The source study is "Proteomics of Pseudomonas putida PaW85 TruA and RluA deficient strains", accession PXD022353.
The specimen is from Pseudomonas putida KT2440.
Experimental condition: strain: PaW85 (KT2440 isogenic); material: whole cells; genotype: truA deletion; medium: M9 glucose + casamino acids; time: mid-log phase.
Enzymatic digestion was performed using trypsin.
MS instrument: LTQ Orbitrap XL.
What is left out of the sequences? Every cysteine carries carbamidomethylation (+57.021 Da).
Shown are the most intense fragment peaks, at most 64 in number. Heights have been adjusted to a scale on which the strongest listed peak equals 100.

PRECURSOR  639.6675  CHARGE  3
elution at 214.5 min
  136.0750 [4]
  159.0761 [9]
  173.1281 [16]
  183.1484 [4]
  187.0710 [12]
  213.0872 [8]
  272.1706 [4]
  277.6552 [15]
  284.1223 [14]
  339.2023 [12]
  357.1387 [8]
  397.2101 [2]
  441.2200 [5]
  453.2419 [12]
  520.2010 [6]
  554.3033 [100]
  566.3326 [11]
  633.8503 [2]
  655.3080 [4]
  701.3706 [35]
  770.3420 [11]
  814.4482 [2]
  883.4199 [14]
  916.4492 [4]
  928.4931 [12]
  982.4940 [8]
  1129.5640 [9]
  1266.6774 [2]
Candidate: DASTYIPLQNLFPGQPR
Posterior probability: 0.90
Molecular formula: C87H133N23O26
Calculated monoisotopic mass: 1915.9792 Da
Backbone bonds with an ion: 7 of 16
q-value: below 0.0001
From protein: 2-oxoglutarate dehydrogenase E1 component (sucA, Q88FA9)
Location: 643-659
Protein's organism: Pseudomonas putida
Order taken from the database: D1-A2, S3-I6, P7-Q9, P13-Q15, P16-R17
Annotation:
272.1706 → y2+
554.3033 → y5+
277.6552 → y5++
701.3706 → y6+
814.4482 → y7+
928.4931 → y8+
633.8503 → y11++
187.0710 → b2+
357.1387 → b4-H2O+
520.2010 → b5-H2O+
159.0761 → a2+
339.2023 → int PLQ
453.2419 → int PLQN
136.0750 → Y immonium